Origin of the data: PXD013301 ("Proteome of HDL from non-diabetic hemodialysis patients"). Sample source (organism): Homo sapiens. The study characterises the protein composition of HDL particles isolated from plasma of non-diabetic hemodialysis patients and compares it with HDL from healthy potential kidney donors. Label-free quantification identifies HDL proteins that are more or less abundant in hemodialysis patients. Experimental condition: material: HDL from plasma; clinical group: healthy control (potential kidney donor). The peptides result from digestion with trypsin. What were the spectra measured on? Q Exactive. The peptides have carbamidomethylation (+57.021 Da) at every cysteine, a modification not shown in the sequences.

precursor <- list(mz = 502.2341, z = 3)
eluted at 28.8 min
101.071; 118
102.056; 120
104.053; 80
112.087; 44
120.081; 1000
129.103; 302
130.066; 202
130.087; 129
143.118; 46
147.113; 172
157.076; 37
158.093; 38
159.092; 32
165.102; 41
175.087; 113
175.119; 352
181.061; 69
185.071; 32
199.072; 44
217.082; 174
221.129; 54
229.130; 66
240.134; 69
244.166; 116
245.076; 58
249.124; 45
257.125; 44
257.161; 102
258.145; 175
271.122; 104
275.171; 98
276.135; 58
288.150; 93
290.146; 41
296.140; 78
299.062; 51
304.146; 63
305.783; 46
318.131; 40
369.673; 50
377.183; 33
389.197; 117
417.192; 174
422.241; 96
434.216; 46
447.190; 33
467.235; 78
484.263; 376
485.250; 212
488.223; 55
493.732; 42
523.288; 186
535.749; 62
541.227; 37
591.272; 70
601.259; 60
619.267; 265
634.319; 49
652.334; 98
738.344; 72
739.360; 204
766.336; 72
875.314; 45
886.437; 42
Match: MREW[Oxidation]FSETFQK, 0.65; or M[Oxidation]REWFSETFQK, 0.35
Source protein: Apolipoprotein C-I (APOC1, P02654) | Protein's organism: Homo sapiens
Interpreted peaks, assuming the first: {"147.113": "y1", "275.171": "y2", "422.241": "y3", "523.288": "y4", "652.334": "y5", "739.360": "y6", "886.437": "y7", "288.150": "b2", "417.192": "b3", "619.267": "b4", "766.336": "b5", "129.103": "y1-H2O", "130.087": "y1-NH3", "257.161": "y2-H2O", "258.145": "y2-NH3", "634.319": "y5-H2O", "535.749": "y8-H2O²⁺", "271.122": "b2-NH3", "601.259": "b4-H2O", "389.197": "a3", "591.272": "a4", "738.344": "a5", "199.072": "internal SE-H2O", "217.082": "internal SE", "221.129": "internal TF-CO", "249.124": "internal TF", "276.135": "internal FQ", "318.131": "internal SET", "377.183": "internal TFQ", "488.223": "internal REW[Oxidation]", "101.071": "Imm-Q", "102.056": "Imm-E", "104.053": "Imm-M", "112.087": "Imm-R-NH3", "120.081": "Imm-F", "159.092": "Imm-W"}